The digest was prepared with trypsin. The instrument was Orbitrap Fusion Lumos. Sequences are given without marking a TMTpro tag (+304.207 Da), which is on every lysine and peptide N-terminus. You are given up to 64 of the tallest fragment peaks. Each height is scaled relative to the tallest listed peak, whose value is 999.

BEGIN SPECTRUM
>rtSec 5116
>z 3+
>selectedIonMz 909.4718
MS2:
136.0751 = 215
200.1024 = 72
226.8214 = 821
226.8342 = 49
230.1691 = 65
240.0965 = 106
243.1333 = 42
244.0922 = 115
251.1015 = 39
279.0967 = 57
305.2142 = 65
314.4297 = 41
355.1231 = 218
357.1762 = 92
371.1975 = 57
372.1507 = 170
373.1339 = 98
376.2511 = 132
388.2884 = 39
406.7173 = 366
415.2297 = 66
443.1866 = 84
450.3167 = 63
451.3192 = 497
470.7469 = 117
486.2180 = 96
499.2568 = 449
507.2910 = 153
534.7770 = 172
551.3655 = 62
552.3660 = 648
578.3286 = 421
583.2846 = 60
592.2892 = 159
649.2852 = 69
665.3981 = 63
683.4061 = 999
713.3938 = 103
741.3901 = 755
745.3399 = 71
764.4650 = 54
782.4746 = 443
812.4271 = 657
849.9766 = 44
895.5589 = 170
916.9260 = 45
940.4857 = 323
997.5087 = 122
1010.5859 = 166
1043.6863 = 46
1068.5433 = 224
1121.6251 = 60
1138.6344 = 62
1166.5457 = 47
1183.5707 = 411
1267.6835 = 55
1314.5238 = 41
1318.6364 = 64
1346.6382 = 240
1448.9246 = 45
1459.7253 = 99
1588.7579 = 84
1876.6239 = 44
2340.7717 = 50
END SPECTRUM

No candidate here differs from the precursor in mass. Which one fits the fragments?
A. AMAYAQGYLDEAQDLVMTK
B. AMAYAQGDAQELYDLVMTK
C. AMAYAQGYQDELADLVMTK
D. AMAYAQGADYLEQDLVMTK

(D)
b and y ions matched to peaks: 15 for A, 14 for B, 13 for C and 20 for D.

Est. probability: 0.99
Identified fragments:
mz,ion
136.0751,immonium Y
200.1024,int AQ
243.1333,int LE
244.0922,int QD
251.1015,int DY-CO
279.0967,int DY
305.2142,tag ion
355.1231,int EQD-H2O
357.1762,int QDL
372.1507,int QGAD
373.1339,int EQD
376.2511,b1
451.3192,y1
486.2180,int LEQD
507.2910,b2
552.3660,y2
578.3286,b3
665.3981,y3-H2O
683.4061,y3
713.3938,a4
741.3901,b4
764.4650,y4-H2O
782.4746,y4
812.4271,b5
895.5589,y5
940.4857,b6
997.5087,b7
1010.5859,y6
1068.5433,b8
1121.6251,y7-NH3
1138.6344,y7
1166.5457,b9-NH3
1183.5707,b9
1267.6835,y8
1318.6364,a10
1346.6382,b10
1459.7253,b11
1588.7579,b12